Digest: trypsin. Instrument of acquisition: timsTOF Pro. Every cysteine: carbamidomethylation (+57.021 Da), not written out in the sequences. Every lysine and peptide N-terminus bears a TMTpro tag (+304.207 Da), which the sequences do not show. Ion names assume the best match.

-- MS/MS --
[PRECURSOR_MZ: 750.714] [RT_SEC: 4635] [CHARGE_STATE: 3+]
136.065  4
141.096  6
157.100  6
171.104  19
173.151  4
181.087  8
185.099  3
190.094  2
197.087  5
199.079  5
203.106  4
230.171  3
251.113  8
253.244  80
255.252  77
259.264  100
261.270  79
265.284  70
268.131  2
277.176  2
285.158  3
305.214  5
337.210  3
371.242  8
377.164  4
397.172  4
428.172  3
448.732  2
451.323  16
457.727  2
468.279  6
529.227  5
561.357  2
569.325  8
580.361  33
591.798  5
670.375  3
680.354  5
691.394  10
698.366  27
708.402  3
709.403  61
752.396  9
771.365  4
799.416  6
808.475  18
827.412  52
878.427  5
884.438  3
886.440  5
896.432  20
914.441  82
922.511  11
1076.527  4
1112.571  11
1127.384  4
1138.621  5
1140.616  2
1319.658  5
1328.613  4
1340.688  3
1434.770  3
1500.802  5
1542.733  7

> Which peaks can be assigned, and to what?
tag ion = 305.21 | y1 = 451.32 | b1 = 468.28 | int(PTSEN) = 529.23 | b2 = 569.33 | y2 = 580.36 | a3 = 670.38 | b3-H2O = 680.35 | y3-H2O = 691.39 | b3 = 698.37 | y3 = 709.40 | a4 = 799.42 | y4 = 808.48 | b4 = 827.41 | a5 = 886.44 | b5-H2O = 896.43 | b5 = 914.44 | y5 = 922.51 | y9-NH3 = 1319.66 | b9 = 1328.61

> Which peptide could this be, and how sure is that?
YTEESPTSENVEEK
How sure: 99%
Other contenders: n/a